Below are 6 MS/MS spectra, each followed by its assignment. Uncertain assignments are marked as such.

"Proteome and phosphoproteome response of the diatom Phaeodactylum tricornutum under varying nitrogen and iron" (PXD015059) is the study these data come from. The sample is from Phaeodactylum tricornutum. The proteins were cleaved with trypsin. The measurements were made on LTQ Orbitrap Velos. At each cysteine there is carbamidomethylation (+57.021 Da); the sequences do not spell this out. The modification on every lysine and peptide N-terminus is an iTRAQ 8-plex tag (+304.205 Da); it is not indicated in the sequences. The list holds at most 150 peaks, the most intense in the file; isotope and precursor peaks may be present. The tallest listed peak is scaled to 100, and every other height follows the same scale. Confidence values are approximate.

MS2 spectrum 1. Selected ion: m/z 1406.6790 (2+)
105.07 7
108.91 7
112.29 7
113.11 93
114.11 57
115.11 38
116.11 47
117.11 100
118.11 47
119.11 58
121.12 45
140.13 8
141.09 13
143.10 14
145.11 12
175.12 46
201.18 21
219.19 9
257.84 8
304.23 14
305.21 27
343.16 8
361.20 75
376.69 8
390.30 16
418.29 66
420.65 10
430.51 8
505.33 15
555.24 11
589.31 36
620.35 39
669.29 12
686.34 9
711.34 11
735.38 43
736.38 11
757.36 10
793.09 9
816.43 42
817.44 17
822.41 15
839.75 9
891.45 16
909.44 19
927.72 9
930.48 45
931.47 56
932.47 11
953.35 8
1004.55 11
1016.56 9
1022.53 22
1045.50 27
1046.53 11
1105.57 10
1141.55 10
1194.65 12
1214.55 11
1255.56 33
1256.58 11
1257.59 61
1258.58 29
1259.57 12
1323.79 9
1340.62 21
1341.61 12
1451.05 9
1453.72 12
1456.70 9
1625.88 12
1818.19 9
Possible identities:
1. LSDDSSLTATLM(ox)PN(deam)DNLNVEWR (about even)
2. LSDDSSLTATLM(ox)PNDN(deam)LNVEWR (less likely)
3. LSDDSSLTATLM(ox)PNDNLN(deam)VEWR (less likely)
Measured neutral mass: 2811.343 Da
Annotation (top candidate): {"113.11": "reporter", "114.11": "reporter", "115.11": "reporter", "116.11": "reporter", "117.11": "reporter", "118.11": "reporter", "119.11": "reporter", "121.12": "reporter", "175.12": "y1", "305.21": "cleaved tag", "343.16": "int. DNL", "361.20": "y2", "390.30": "a1", "418.29": "b1", "505.33": "b2", "555.24": "int. PN(deam)DNL", "589.31": "y4", "620.35": "b3", "735.38": "b4", "736.38": "b4 iso1", "816.43": "y6", "817.44": "y6 iso1", "822.41": "b5", "909.44": "b6", "930.48": "y7", "1022.53": "b7", "1045.50": "y8", "1105.57": "b8-H2O", "1257.59": "y10", "1258.58": "y10 iso1", "1340.62": "y11-CH4SO", "1341.61": "y11-CH4SO iso1"}

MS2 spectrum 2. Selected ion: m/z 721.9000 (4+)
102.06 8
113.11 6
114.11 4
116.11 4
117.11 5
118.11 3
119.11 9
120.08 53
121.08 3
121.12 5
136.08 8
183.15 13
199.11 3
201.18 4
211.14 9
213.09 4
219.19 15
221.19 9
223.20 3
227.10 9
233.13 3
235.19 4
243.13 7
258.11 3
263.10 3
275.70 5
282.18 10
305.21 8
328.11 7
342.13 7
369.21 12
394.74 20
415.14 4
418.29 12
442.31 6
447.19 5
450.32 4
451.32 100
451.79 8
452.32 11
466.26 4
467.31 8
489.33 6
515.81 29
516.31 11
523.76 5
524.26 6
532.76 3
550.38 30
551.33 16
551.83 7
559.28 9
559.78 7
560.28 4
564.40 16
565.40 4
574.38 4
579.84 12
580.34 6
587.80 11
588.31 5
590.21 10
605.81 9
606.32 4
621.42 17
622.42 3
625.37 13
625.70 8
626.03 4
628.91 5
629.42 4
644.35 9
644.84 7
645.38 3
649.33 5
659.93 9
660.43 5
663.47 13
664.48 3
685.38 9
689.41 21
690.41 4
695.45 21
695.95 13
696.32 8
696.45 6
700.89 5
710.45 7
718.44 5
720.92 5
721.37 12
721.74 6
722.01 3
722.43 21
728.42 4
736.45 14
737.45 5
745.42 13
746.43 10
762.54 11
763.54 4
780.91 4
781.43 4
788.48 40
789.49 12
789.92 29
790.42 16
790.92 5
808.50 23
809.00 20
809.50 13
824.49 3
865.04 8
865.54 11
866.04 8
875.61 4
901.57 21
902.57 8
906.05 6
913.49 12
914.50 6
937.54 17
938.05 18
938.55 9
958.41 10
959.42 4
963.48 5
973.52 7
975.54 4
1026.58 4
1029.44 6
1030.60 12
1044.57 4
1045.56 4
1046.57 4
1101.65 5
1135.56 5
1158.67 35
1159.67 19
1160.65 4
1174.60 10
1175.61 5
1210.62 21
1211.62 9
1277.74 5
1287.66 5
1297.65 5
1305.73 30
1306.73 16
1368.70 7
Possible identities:
1. LGVDVIEAGFPIASPDDFN(deam)AVK via the M+1 peak (highly likely)
Monoisotopic mass: 2882.5527 Da | Measured neutral mass: 2883.571 Da (M+1 peak)
Annotation: {"102.06": "imm(E)", "113.11": "reporter", "114.11": "reporter", "116.11": "reporter", "117.11": "reporter", "118.11": "reporter", "119.11": "reporter", "121.12": "reporter", "258.11": "int. EAG", "275.70": "y2^2+", "282.18": "int. PIA", "305.21": "cleaved tag", "328.11": "int. PDD", "369.21": "int. PIAS", "415.14": "int. SPDD", "418.29": "b1", "451.32": "y1", "452.32": "y1 iso1", "550.38": "y2", "574.38": "b3", "590.21": "int. PDDFN(deam)", "605.81": "y8^2+", "606.32": "y8^2+ iso1", "621.42": "y3", "622.42": "y3 iso1", "649.33": "y9^2+", "689.41": "b4", "690.41": "b4 iso1", "718.44": "y4-H2O", "736.45": "y4", "737.45": "y4 iso1", "780.91": "y12-H2O^2+", "788.48": "b5", "789.49": "b5 iso1", "789.92": "y12^2+", "790.42": "y12^2+ iso1", "790.92": "y12^2+ iso2", "901.57": "b6", "902.57": "b6 iso1", "1030.60": "b7", "1101.65": "b8", "1158.67": "b9", "1159.67": "b9 iso1", "1210.62": "y8", "1211.62": "y8 iso1", "1297.65": "y9", "1305.73": "b10", "1306.73": "b10 iso1", "1368.70": "y10"}

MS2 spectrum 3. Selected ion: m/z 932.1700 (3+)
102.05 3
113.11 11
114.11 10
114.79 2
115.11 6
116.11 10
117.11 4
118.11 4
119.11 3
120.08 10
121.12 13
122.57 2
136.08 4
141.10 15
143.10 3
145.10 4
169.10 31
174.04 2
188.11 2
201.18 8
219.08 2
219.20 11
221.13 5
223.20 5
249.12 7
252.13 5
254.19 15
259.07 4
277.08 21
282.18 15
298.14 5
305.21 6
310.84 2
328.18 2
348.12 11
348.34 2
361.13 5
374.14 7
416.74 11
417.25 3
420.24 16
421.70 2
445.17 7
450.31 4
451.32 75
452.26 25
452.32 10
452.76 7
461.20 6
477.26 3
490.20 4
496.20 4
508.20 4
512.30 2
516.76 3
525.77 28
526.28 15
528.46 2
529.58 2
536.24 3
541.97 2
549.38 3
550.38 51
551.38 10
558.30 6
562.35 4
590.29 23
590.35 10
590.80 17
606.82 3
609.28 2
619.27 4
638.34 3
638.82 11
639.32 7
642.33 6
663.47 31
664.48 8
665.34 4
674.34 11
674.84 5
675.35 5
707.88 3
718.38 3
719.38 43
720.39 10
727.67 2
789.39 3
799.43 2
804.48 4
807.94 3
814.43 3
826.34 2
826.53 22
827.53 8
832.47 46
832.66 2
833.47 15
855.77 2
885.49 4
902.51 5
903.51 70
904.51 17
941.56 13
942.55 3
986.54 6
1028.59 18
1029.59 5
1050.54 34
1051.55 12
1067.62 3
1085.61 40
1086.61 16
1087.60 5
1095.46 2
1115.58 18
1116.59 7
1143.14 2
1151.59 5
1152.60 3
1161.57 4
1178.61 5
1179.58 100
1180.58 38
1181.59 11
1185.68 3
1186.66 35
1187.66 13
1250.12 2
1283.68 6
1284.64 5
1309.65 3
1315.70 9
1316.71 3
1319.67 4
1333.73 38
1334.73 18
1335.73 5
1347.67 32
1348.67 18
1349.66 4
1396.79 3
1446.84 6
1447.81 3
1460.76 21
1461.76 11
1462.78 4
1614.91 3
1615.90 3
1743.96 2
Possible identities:
1. DGLELAM(ox)EPAIFTGSDYLVK via the M+1 peak (almost certain)
Monoisotopic mass: 2792.4768 Da | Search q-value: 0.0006 | Measured neutral mass: 2793.488 Da (M+1 peak)
Annotation: {"102.05": "imm(E)", "113.11": "reporter", "114.11": "reporter", "115.11": "reporter", "116.11": "reporter", "117.11": "reporter", "118.11": "reporter", "119.11": "reporter", "121.12": "reporter", "136.08": "imm(Y)", "141.10": "int. PA-CO", "169.10": "int. PA", "219.08": "int. AM(ox)", "221.13": "int. FT-CO", "249.12": "int. FT", "259.07": "int. M(ox)E-H2O", "277.08": "int. M(ox)E", "282.18": "int. PAI", "298.14": "int. EPA", "305.21": "cleaved tag", "348.12": "int. AM(ox)E", "361.13": "int. TGSD", "420.24": "b1", "445.17": "int. AM(ox)EP", "451.32": "y1", "452.32": "y1 iso1", "461.20": "int. ELAM(ox)", "477.26": "b2", "550.38": "y2", "551.38": "y2 iso1", "562.35": "a3", "590.35": "b3", "663.47": "y3", "664.48": "y3 iso1", "719.38": "b4", "720.39": "b4 iso1", "799.43": "y12-NH3^2+", "804.48": "a5", "807.94": "y12^2+", "826.53": "y4", "827.53": "y4 iso1", "832.47": "b5", "833.47": "b5 iso1", "885.49": "b6-H2O", "903.51": "b6", "904.51": "b6 iso1", "941.56": "y5", "986.54": "b7-CH4SO", "1028.59": "y6", "1029.59": "y6 iso1", "1050.54": "b7", "1051.55": "b7 iso1", "1085.61": "y7", "1086.61": "y7 iso1", "1087.60": "y7 iso2", "1115.58": "b8-CH4SO", "1151.59": "a8", "1152.60": "a8 iso1", "1161.57": "b8-H2O", "1178.61": "y19-H2O^2+", "1179.58": "b8", "1180.58": "b8 iso1", "1181.59": "b8 iso2", "1186.66": "y8", "1187.66": "y8 iso1", "1315.70": "y9-H2O", "1316.71": "y9-H2O iso1", "1319.67": "a10", "1333.73": "y9", "1334.73": "y9 iso1", "1335.73": "y9 iso2", "1347.67": "b10", "1348.67": "b10 iso1", "1460.76": "b11", "1461.76": "b11 iso1", "1462.78": "b11 iso2", "1614.91": "y12", "1615.90": "y12 iso1", "1743.96": "y13"}

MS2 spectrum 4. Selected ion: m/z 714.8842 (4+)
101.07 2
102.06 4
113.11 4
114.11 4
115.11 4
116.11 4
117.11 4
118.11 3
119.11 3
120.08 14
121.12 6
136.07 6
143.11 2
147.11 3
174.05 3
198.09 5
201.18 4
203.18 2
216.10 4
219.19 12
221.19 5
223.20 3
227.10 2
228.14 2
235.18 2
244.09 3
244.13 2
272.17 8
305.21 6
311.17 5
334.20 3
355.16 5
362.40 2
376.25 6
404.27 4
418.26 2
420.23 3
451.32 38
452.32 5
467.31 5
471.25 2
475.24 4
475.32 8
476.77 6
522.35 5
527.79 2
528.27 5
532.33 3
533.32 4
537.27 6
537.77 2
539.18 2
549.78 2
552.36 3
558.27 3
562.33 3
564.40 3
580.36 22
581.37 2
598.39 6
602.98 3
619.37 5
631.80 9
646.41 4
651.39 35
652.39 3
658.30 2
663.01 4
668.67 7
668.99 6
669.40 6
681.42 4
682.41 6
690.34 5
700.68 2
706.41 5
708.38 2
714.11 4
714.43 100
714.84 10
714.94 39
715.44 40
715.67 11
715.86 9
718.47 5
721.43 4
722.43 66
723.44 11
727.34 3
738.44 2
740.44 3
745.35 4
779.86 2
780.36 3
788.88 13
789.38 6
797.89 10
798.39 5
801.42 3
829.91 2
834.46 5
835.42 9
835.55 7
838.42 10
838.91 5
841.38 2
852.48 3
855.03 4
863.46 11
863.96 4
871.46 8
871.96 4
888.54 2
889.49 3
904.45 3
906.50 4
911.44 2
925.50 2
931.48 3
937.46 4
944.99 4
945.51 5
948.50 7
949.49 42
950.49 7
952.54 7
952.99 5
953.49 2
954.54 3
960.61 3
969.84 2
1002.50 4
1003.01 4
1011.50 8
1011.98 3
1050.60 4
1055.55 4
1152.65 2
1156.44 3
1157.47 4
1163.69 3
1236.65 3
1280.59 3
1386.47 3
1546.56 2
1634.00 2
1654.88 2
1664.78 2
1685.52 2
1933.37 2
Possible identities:
1. AVGSSQN(deam)PSM(ox)VNTVLNTIAAEK (highly likely)
Monoisotopic mass: 2855.5160 Da | Measured neutral mass: 2855.508 Da
Annotation: {"101.07": "imm(Q)", "102.06": "imm(E)", "113.11": "reporter", "114.11": "reporter", "115.11": "reporter", "116.11": "reporter", "117.11": "reporter", "118.11": "reporter", "119.11": "reporter", "121.12": "reporter", "198.09": "int. SQ-H2O", "216.10": "int. SQ", "244.09": "int. QN(deam)", "244.13": "int. VGS", "305.21": "cleaved tag", "376.25": "b1", "418.26": "y5^2+", "451.32": "y1", "475.32": "b2", "580.36": "y2", "619.37": "b4", "651.39": "y3", "652.39": "y3 iso1", "682.41": "y10^2+", "706.41": "b5", "722.43": "y4", "723.44": "y4 iso1", "834.46": "b6", "931.48": "b7-H2O", "945.51": "y15-H2O^2+", "949.49": "b7", "950.49": "b7 iso1", "1050.60": "y7", "1163.69": "y8", "1280.59": "b10"}

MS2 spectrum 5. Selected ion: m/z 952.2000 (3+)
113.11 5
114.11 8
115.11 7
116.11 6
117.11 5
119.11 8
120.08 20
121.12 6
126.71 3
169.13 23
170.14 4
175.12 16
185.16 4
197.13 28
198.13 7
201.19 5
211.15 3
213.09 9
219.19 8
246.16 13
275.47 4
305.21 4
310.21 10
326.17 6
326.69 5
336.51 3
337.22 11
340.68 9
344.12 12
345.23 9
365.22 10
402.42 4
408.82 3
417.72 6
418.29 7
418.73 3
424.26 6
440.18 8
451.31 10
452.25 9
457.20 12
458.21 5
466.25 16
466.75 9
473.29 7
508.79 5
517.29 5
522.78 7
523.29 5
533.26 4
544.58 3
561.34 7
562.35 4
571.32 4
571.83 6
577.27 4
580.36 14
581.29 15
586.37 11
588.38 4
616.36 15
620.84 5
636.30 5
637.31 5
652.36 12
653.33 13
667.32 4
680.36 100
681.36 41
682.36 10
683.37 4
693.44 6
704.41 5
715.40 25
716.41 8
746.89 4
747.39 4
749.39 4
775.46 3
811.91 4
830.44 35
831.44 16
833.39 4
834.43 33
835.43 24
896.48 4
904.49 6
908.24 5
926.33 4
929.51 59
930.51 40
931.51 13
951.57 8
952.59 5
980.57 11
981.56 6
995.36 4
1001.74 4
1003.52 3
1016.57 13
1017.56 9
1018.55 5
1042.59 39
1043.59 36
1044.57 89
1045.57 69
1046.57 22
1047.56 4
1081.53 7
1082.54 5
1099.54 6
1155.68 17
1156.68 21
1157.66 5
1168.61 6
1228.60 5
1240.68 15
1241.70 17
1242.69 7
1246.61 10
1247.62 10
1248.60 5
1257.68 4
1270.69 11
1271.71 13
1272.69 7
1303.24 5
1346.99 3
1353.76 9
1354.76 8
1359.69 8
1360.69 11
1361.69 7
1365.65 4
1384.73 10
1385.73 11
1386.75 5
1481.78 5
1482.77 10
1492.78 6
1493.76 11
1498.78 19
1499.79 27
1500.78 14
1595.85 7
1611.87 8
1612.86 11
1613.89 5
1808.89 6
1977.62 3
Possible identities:
1. M(ox)EVPGPLPVINNDLIVDELQVAR via the M+3 peak (almost certain)
Monoisotopic mass: 2850.5468 Da | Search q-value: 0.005 | Measured neutral mass: 2853.578 Da (M+3 peak)
Annotation: {"113.11": "reporter", "114.11": "reporter", "115.11": "reporter", "116.11": "reporter", "117.11": "reporter", "119.11": "reporter", "121.12": "reporter", "169.13": "int. VP-CO", "170.14": "int. VP-CO iso1", "175.12": "y1", "197.13": "int. VP", "198.13": "int. VP iso1", "211.15": "int. PL", "246.16": "y2", "310.21": "int. LPV", "326.17": "int. EVP", "344.12": "int. NND", "345.23": "y3", "365.22": "int. PGPL", "424.26": "a1", "452.25": "b1", "457.20": "int. INND", "458.21": "int. INND iso1", "473.29": "y4", "517.29": "b2-CH4SO", "561.34": "int. PGPLPV", "581.29": "b2", "586.37": "y5", "616.36": "b3-CH4SO", "652.36": "a3", "653.33": "int. PVINND", "680.36": "b3", "681.36": "b3 iso1", "682.36": "b3 iso2", "715.40": "y6", "716.41": "y6 iso1", "830.44": "y7", "831.44": "y7 iso1", "834.43": "b5", "835.43": "b5 iso1", "904.49": "y16^2+", "929.51": "y8", "930.51": "y8 iso1", "931.51": "y8 iso2", "980.57": "b7-CH4SO", "1016.57": "a7", "1042.59": "y9", "1043.59": "y9 iso1", "1044.57": "b7", "1045.57": "b7 iso1", "1046.57": "b7 iso2", "1155.68": "y10", "1156.68": "y10 iso1", "1240.68": "b9", "1270.69": "y11", "1271.71": "y11 iso1", "1353.76": "b10", "1354.76": "b10 iso1", "1384.73": "y12", "1385.73": "y12 iso1", "1386.75": "y12 iso2", "1481.78": "y13-NH3", "1498.78": "y13", "1499.79": "y13 iso1", "1500.78": "y13 iso2", "1611.87": "y14"}

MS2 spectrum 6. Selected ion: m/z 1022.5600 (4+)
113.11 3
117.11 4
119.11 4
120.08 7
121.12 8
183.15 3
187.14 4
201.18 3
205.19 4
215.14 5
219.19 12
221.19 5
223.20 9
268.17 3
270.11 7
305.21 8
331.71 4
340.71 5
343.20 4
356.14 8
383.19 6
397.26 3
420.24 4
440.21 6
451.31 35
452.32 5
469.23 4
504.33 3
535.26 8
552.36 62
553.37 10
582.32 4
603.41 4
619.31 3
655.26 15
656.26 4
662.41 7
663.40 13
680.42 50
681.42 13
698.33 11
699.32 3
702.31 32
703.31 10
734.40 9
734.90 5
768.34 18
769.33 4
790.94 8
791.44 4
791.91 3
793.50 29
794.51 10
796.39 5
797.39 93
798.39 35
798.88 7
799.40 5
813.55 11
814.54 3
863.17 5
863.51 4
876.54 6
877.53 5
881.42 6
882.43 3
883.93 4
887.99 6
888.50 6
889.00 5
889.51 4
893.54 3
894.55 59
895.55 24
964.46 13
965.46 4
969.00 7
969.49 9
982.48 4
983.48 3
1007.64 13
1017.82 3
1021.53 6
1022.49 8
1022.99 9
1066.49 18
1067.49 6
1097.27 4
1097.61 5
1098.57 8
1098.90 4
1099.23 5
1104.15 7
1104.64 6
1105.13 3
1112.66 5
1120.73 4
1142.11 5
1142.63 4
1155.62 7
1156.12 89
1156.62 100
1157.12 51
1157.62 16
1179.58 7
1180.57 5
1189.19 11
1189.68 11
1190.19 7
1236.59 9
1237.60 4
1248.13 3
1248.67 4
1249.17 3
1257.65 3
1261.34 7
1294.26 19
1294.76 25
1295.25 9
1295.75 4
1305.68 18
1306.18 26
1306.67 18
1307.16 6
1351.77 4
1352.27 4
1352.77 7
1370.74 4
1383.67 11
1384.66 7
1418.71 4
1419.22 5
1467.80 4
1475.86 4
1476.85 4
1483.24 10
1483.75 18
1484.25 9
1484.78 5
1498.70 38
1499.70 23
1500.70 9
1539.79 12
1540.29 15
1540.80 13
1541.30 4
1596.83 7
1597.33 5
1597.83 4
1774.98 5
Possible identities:
1. DDYVPGDLGFDPLGLKPSDPEELITLQTK via the M+2 peak (almost certain)
Monoisotopic mass: 4084.2024 Da | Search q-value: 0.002 | Measured neutral mass: 4086.211 Da (M+2 peak)
Annotation: {"113.11": "reporter", "117.11": "reporter", "119.11": "reporter", "121.12": "reporter", "187.14": "int. IT-CO", "215.14": "int. IT", "268.17": "int. PLG", "270.11": "int. PGD", "305.21": "cleaved tag", "331.71": "y3-H2O^2+", "340.71": "y3^2+", "343.20": "int. TLQ", "356.14": "int. PEE", "383.19": "int. PGDL", "397.26": "y4^2+", "420.24": "b1", "440.21": "int. PGDLG", "451.31": "y1", "452.32": "y1 iso1", "469.23": "int. PEEL", "504.33": "y6^2+", "535.26": "b2", "552.36": "y2", "553.37": "y2 iso1", "582.32": "int. PEELI", "603.41": "int. GLK", "655.26": "int. PSDPEE", "656.26": "int. PSDPEE iso1", "662.41": "y3-H2O", "663.40": "y3-NH3", "680.42": "y3", "681.42": "y3 iso1", "698.33": "b3", "793.50": "y4", "794.51": "y4 iso1", "797.39": "b4", "798.39": "b4 iso1", "799.40": "b4 iso2", "813.55": "int. PLGLK", "863.17": "y18^3+", "863.51": "y18^3+ iso1", "876.54": "y5-H2O", "877.53": "y5-NH3", "887.99": "y13^2+", "888.50": "y27^4+", "894.55": "y5", "895.55": "y5 iso1", "1007.64": "y6", "1017.82": "precursor-NH3^4+", "1066.49": "b7", "1067.49": "b7 iso1", "1104.15": "y14^2+", "1104.64": "y14^2+ iso1", "1120.73": "y7", "1156.12": "b16^2+", "1156.62": "b16^2+ iso1", "1157.12": "b16^2+ iso2", "1157.62": "b16^2+ iso3", "1179.58": "b8", "1189.19": "y16^2+", "1236.59": "b9", "1237.60": "b9 iso1", "1294.26": "y18^2+", "1294.76": "y18^2+ iso1", "1295.25": "y18^2+ iso2", "1295.75": "y18^2+ iso3", "1305.68": "b19^2+", "1306.18": "b19^2+ iso1", "1306.67": "b19^2+ iso2", "1351.77": "y19^2+", "1352.27": "y19^2+ iso1", "1352.77": "y19^2+ iso2", "1383.67": "b10", "1384.66": "b10 iso1", "1418.71": "b21^2+", "1419.22": "b21^2+ iso1", "1475.86": "y10", "1483.24": "b22^2+", "1483.75": "b22^2+ iso1", "1484.25": "b22^2+ iso2", "1498.70": "b11", "1499.70": "b11 iso1", "1500.70": "b11 iso2", "1539.79": "b23^2+", "1540.29": "b23^2+ iso1", "1540.80": "b23^2+ iso2", "1541.30": "b23^2+ iso3", "1774.98": "y13"}